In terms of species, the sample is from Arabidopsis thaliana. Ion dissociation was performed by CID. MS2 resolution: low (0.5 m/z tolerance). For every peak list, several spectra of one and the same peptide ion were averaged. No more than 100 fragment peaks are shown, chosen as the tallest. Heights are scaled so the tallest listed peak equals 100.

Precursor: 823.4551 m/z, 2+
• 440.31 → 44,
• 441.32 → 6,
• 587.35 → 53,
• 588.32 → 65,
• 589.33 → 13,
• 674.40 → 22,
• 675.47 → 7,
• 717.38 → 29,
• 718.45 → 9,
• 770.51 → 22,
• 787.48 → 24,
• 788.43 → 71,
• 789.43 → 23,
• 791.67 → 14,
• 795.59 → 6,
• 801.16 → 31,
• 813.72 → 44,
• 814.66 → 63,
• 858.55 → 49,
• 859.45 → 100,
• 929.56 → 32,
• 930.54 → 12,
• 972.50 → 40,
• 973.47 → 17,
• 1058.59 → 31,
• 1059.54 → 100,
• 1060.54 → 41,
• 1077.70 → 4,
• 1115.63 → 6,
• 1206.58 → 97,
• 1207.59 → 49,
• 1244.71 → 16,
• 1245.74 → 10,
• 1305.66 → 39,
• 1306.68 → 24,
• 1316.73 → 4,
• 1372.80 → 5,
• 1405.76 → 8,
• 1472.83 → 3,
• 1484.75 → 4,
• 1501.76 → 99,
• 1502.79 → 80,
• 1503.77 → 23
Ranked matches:
* [+144.1021]-PVVFSLAAEGEAGVR	confident, 99%
PTMs: an iTRAQ 4-plex tag on the N-terminus
Calculated mass: 1644.8957 Da
Matched intensity: 78%
Bonds covered: 11 of 14
Protein: Glycolate oxidase 1 (GLO1, Q9LRR9)
Protein positions: 310-324
Species: Arabidopsis thaliana
Residues the ladder does not order: P1-V2, A12-G13, V14-R15
Peak annotations: {"y11": 1059.54, "y9": 859.45, "y12": 1206.58, "y8": 788.43, "y6": 588.32, "prec-H2O²⁺": 814.66, "b4": 587.35, "b7": 858.55, "y12 M+1": 1207.59, "b3": 440.31, "y11 M+1": 1060.54, "y10": 972.50, "y13": 1305.66, "b8": 929.56, "b9": 1058.59, "y7": 717.38, "b6": 787.48, "y13 M+1": 1306.68, "y8 M+1": 789.43, "b6-NH3 or y8-H2O": 770.51, "b5": 674.40, "y10 M+1": 973.47, "b11": 1244.71, "y6 M+1": 589.33, "b8 M+1": 930.54, "b11 M+1": 1245.74, "y7 M+1": 718.45, "b5 M+1": 675.47, "b3 M+1": 441.32, "b10": 1115.63, "b13": 1372.80}